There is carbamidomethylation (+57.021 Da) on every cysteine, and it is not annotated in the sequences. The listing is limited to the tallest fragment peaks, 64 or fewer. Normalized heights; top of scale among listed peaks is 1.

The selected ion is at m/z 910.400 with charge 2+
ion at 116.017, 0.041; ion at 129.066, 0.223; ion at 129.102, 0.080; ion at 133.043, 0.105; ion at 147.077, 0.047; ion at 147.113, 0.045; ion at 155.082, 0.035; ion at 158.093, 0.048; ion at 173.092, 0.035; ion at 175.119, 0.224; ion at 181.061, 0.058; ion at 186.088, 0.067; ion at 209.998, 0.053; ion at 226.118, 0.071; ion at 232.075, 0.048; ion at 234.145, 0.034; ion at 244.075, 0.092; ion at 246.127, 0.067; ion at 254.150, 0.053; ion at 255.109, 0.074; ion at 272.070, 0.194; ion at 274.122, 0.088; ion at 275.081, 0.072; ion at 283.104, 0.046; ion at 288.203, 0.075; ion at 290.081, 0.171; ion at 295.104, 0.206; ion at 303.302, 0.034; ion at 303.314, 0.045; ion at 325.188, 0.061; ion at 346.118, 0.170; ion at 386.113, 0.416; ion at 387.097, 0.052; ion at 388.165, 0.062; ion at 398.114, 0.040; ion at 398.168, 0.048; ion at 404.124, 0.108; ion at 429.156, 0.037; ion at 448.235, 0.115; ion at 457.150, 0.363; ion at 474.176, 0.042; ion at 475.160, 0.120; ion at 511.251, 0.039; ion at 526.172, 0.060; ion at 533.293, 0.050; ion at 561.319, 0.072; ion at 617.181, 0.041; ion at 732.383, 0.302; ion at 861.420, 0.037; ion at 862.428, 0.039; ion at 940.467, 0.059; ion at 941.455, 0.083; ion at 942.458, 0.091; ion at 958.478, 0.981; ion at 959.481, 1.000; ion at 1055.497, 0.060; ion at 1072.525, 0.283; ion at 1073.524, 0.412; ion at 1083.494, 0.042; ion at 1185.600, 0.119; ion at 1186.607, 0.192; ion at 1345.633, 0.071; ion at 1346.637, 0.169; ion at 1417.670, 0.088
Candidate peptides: {"ECNACLNPEGNLCIR": "confident"}
Modifications: only the fixed ones; Molecular formula: C71H118N24O26S3; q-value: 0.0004; Residues the ladder does not order: E1-C2, G10-N11
Peak assignments:
y1+ +R 175.119
y2+ +I 288.203
y3+ +C 448.235
y4+ +L 561.319
y6+ +GN 732.383
y7+ +E 861.420
y8+ +P 958.478
y9+ +N 1072.525
y10+ +L 1185.600
y11+ +C 1345.633
b2+ +EC 290.081
b3+ +N 404.124
b4+ +A 475.160
y1-NH3+ 158.093
y8-H2O+ 940.467
y8-NH3+ 941.455
y9-NH3+ 1055.497
b2-H2O+ 272.070
b3-H2O+ 386.113
b3-NH3+ 387.097
b4-H2O+ 457.150
b5-H2O+ 617.181
int. NA 186.088
int. AC 232.075
int. CL-CO 246.127
int. CL 274.122
int. CN 275.081
int. LNP 325.188
int. CNA 346.118
int. CLN 388.165
int. NPEG 398.168
int. PEGNL 511.251
Imm-C(cam) 133.043
y7+ isotope 862.428
y8-NH3+ isotope 942.458
y8+ isotope 959.481

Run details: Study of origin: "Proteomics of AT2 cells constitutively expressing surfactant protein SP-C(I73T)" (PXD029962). The sample was obtained from Mus musculus. Protease used: trypsin. Instrument: Q Exactive HF; fragmentation: HCD.